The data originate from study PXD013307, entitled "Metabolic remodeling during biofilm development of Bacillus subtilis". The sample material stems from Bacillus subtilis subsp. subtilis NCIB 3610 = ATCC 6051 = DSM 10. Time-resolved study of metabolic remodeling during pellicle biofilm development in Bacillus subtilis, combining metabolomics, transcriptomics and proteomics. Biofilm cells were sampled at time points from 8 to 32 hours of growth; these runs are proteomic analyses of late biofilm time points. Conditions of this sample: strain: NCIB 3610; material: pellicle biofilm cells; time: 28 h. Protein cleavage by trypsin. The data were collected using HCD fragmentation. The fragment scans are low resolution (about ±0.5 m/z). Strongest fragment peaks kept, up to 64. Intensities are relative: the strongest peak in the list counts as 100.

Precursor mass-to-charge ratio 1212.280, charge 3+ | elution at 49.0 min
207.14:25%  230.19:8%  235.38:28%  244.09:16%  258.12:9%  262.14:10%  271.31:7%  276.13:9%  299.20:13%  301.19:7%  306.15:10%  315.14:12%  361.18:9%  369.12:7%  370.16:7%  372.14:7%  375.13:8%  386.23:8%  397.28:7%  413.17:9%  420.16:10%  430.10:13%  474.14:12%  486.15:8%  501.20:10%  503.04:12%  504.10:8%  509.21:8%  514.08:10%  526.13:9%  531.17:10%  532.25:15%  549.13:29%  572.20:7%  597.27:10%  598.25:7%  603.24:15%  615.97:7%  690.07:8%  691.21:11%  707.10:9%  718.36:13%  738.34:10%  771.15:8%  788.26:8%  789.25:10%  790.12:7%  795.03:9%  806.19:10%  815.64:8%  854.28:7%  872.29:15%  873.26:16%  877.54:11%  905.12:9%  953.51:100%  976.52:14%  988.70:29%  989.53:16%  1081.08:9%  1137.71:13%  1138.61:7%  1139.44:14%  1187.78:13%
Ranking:
#1 SFANEWAASGIQVNAIAPGYISTANTKPIRDDEK (confidence 90%)
Mods: none | Bonds covered: 8 of 33 | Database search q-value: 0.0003 | Protein match: 2-dehydro-3-deoxy-D-gluconate 5-dehydrogenase (kduD, P50842) | Position in protein: 172-205
Peak assignments: a(2)+ 207.14; y(2)-H2O+ 258.12; y(2)+ 276.13; b(3)+ 306.15; b(4)+ 420.16; b(5)-H2O+ 531.17; b(5)-NH3+ 532.25; b(5)+ 549.13; b(7)-H2O+ 788.26; b(7)-NH3+ 789.25; b(7)+ 806.19; y(7)-H2O+ 854.28; y(7)+ or y(24)+++ 872.29; b(8)+ 877.54; y(18)++ 988.70; y(21)++ 1137.71